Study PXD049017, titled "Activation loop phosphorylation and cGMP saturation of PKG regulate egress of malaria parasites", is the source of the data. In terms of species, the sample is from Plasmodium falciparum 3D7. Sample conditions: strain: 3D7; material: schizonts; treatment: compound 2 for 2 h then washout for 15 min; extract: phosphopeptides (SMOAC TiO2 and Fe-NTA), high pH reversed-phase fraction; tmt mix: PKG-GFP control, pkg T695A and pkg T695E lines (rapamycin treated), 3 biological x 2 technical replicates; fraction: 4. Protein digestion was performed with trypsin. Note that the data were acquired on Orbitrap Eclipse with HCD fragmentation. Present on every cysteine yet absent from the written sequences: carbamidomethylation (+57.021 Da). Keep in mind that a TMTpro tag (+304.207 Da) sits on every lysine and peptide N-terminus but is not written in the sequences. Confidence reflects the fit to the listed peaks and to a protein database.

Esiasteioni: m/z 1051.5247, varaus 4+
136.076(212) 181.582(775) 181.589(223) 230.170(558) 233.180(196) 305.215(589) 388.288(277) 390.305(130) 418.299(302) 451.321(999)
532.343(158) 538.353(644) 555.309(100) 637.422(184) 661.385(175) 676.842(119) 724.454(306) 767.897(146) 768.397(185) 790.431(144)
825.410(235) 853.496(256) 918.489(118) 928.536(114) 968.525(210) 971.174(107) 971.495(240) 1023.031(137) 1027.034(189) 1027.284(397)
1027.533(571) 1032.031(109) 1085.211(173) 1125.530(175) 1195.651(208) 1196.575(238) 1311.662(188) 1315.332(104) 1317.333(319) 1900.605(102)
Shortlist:
* INEEQYDRLS[Phospho]DEEINDKLDNLDESVSK	near certain
Calculated monoisotopic mass: 4202.0726 Da | Precursor mass error: -0.7 ppm | Share of listed intensity explained: 66% | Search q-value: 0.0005
Peak labels:
y1 451.32
y2 538.35
whole tag 305.22
precursor-98(4+) 13C2 1027.53
precursor-98(4+) 13C 1027.28
y4 724.45
b1 418.30
y5 853.50
b7 1196.58
b11-98(2+) 825.41
Imm-Y 136.08
y6 968.53
y8 1195.65
precursor-98(4+) 1027.03
b10-98(2+) 13C 768.40
y3 637.42
b3 661.39
b16-98(2+) 1125.53
b2 532.34
b10-98(2+) 767.90
b4 790.43
a1 390.31
b8(2+) 676.84
b5 918.49
y11(2+) 928.54